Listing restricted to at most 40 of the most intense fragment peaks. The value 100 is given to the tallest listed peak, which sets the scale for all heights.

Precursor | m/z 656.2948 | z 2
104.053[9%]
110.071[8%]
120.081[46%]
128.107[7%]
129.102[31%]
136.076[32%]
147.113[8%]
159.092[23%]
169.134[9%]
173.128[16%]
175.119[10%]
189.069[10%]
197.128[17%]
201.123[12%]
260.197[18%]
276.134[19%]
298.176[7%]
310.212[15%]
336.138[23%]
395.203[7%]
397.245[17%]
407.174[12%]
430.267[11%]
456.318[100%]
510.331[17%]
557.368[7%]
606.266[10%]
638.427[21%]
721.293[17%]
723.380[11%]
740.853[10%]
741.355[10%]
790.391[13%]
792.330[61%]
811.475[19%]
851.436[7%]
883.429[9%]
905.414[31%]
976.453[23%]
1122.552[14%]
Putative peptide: MGFAIADEC(cam)AAR [very strong, 99%]
Modifications: carbamidomethylation on C9
Chemical formula: C54H86N16O18S2
Theoretical neutral mass: 1310.5747 Da
Mass error: +0.2 ppm
Source protein: Coenzyme A biosynthesis bifunctional protein CoaBC (coaBC, A0A6N2VYR2)
Taxon: Bacteroides intestinalis
Labelled peaks: y1 175.12, y5 606.27, y6 721.29, y7 792.33, y8 905.41, y9 976.45, b2 189.07, b3 336.14, b4 407.17, internal GFA 276.13, Imm-M 104.05, Imm-F 120.08
Likely interfering peptide: VTWVDDKGDVQTNLGYR [z=3] - b2 201.12, y3 395.20, y6 723.38, y7 851.44, y10 1122.55

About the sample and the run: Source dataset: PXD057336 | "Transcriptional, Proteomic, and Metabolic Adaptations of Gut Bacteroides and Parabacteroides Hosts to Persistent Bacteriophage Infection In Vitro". Proteolysis was carried out with trypsin. Peptides were fragmented with HCD and the spectra were recorded on Orbitrap Exploris 480.